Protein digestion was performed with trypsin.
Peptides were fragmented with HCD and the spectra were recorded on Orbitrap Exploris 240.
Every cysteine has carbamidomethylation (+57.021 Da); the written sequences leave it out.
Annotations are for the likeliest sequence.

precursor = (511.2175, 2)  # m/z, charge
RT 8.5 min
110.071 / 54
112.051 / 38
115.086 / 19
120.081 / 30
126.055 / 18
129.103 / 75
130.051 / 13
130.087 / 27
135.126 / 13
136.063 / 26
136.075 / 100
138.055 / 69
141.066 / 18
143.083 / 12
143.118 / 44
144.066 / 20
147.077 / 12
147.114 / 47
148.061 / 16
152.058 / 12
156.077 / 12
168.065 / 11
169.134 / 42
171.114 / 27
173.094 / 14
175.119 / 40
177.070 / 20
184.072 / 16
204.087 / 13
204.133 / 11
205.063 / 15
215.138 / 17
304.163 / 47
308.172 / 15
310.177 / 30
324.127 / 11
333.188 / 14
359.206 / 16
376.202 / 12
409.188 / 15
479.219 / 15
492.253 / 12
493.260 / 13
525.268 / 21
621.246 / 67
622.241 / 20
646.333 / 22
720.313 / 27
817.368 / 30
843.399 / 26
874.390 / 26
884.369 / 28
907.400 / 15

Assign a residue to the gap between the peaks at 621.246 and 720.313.
Gap 99.067: valine (V), residue mass 99.068.

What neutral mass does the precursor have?
1020.420 Da. Working: subtract the proton mass 1.00728 from the m/z, then multiply by 2.

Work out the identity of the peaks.
175.119 = y1 +R, 304.163 = y2 +E, 621.246 = y5 +SDD, 720.313 = y6 +V, 817.368 = y7 +P, 409.188 = y7++, 874.390 = y8 +G, 205.063 = b2 +M(+15.99)G, 141.066 = b2-CH4SO, 177.070 = a2, 479.219 = prec-CH4SO++

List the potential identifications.
M(+15.99)GPVSDDER
Posterior probability: 0.99
Not ruled out: none

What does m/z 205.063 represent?
The identity of the m/z 205.063 peak is b2: the first 2 residues (MG), charge 1+.